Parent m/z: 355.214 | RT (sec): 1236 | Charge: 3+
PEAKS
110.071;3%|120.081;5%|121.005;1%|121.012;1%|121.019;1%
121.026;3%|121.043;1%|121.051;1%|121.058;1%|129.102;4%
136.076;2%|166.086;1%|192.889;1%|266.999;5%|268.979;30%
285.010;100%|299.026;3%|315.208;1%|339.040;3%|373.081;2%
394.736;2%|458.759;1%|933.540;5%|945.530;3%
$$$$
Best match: RVASKKEVF (weak, 60%)
Precursor neutral mass: 1062.620 Da
Fragment assignments:
120.081 b(2)-NH3^2
166.086 y(1)

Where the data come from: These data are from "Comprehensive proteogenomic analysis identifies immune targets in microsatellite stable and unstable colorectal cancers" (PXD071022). The biological source of the sample is Homo sapiens. Sample details: material: primary tumor tissue (colon); clinical group: colorectal adenocarcinoma; extract: HLA class I peptides (W6/32 immunoprecipitation). Was there a digestion step? No, the peptides were measured without protease treatment. MS instrument: Orbitrap Ascend.